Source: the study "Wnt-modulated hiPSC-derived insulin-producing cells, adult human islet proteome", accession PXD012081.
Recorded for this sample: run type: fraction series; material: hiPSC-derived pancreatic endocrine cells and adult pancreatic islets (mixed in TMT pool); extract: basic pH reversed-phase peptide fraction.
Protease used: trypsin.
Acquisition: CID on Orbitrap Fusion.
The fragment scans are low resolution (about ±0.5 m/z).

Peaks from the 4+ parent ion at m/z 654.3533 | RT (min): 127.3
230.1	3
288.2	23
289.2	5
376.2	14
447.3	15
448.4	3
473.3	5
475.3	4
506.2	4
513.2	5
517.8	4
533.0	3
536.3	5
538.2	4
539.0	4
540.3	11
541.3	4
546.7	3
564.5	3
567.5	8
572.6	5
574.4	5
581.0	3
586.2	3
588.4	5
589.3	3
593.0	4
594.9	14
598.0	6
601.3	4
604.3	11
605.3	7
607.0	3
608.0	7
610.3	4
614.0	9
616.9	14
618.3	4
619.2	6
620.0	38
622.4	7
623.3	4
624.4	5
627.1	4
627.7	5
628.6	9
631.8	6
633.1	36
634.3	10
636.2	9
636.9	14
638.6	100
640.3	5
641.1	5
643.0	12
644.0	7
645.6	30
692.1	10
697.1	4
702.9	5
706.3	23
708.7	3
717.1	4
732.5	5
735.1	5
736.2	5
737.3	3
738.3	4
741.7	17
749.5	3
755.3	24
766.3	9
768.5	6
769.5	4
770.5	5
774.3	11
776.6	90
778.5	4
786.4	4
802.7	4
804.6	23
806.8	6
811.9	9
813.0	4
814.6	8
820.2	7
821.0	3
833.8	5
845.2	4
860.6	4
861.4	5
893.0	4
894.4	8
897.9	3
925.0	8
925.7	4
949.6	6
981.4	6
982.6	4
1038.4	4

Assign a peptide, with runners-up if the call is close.
  [+229.1629]-M[+15.9949]EVSQEDDK[+229.1629]ALQLLHDIR	0.99

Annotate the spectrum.
  288.2 y2
  540.3 y4
  766.3 y6
  894.4 y7
  506.2 b2
  692.1 b4
  804.6 b10²⁺
  925.0 b12²⁺
  541.3 y4 isotope

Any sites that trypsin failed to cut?
1; cleavage was missed after K9.